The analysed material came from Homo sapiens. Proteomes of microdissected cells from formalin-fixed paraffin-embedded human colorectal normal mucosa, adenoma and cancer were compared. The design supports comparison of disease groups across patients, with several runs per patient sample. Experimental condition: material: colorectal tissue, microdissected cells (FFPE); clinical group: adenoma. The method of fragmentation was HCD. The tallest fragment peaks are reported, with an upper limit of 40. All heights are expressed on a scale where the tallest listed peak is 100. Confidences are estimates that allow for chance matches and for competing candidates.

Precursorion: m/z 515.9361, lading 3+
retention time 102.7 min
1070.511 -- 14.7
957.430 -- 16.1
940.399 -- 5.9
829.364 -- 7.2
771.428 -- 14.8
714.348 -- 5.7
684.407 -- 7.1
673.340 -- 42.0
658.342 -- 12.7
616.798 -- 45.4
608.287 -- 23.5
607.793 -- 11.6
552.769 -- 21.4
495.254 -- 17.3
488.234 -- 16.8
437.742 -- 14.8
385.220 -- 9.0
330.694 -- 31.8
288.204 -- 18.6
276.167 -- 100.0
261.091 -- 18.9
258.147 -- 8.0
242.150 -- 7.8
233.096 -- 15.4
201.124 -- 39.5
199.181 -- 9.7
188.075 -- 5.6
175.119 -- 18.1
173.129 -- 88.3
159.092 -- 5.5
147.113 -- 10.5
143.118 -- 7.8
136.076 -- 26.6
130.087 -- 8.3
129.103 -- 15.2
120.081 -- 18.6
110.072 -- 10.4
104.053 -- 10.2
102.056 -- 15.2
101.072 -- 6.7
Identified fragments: 101.072 [immonium Q] | 173.129 [a2] | 175.119 [y1] | 201.124 [b2] | 242.150 [internal IQ] | 276.167 [y2] | 330.694 [y5 2+] | 385.220 [internal DLR] | 437.742 [y7 2+] | 495.254 [y8 2+] | 552.769 [y9 2+] | 607.793 [y10-H2O 2+] | 608.287 [y10-NH3 2+] | 616.798 [y10 2+] | 673.340 [y11 2+]
Assignment: SLIQDDVDLRDTR
Estimated confidence: secure, 99%
Runners-up: none
Modifications: none
Elemental formula: C63H108N20O25
Monoisotopic mass: 1544.7794 Da
Source protein: Transmembrane prolyl 4-hydroxylase (P4HTM, Q9NXG6)
Location: 389-401
Species: Homo sapiens
Neutral mass: 1544.786 Da